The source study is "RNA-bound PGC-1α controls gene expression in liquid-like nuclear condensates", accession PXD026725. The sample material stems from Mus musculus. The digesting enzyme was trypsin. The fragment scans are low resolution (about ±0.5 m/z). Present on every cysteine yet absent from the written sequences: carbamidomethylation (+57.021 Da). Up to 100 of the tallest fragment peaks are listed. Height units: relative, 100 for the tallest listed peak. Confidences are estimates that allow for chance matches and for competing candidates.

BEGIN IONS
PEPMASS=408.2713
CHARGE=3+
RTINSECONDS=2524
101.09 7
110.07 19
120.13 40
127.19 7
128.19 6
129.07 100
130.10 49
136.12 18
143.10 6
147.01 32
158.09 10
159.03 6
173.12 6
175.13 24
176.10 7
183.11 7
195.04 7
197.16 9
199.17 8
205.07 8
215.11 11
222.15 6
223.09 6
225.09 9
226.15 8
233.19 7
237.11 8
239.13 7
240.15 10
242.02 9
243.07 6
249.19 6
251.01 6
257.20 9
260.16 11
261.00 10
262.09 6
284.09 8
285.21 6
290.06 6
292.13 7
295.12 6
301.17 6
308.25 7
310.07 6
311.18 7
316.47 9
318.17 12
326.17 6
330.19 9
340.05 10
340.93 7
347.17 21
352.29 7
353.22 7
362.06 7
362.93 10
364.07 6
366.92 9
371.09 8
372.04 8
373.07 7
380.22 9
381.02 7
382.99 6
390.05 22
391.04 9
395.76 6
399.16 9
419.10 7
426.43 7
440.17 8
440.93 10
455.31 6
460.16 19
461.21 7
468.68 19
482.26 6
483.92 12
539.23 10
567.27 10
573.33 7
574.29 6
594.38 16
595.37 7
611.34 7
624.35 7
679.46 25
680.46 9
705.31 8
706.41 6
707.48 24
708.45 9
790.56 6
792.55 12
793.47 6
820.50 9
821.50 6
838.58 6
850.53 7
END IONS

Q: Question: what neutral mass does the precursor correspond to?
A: 1221.792 Da, found by subtracting 1.00728 from the m/z and multiplying the difference by 3.

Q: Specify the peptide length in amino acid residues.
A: Residue count: 11.

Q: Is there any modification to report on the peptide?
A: No, nothing to report.

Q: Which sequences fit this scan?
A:
1) KQPLRGIGILK - 0.98

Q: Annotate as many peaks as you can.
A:
a1: 101.09
y1-H2O or b2++: 129.07
y1: 147.01
b2-NH3: 240.15
b2: 257.20
y2: 260.16
a3: 326.17
y9++: 483.92
b8: 850.53

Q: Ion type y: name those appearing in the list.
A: y1, y2 and y9.

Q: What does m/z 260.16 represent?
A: The peak at m/z 260.16 is the ion y2, which here means the last 2 residues (LK), charge 1+.